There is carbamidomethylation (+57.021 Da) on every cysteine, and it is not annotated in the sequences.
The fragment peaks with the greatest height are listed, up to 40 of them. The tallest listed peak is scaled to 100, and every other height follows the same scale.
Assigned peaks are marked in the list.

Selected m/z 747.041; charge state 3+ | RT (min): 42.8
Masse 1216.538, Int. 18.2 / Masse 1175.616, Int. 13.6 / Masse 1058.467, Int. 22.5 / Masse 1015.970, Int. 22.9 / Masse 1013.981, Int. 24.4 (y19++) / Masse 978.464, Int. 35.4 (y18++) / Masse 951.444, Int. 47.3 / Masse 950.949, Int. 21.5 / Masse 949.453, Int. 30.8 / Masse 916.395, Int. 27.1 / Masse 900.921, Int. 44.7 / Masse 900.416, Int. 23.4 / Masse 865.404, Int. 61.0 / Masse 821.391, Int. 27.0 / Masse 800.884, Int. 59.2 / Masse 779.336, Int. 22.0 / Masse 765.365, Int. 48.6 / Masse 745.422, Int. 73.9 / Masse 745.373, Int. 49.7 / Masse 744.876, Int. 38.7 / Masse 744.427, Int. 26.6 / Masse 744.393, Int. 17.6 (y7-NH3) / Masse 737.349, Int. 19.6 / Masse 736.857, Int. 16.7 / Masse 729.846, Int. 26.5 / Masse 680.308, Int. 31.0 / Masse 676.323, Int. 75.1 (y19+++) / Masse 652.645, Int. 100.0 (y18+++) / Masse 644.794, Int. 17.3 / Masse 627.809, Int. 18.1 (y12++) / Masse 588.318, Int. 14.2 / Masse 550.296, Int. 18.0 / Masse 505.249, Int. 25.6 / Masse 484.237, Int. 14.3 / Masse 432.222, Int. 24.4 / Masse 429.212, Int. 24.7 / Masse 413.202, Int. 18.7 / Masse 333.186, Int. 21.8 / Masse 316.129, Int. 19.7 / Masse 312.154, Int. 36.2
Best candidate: VIAPQM(ox)SELPDGSHAMEVAIK
P(correct): 0.55
Other possibilities: something unlisted [0.45]
Measured neutral mass: 2238.101 Da

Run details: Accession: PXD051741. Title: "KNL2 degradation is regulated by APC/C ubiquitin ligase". The sample is from Arabidopsis thaliana. Sample conditions: extract: IgG bead affinity purification, in-gel tryptic digest. Digested with trypsin. For these measurements the instrument was maXis.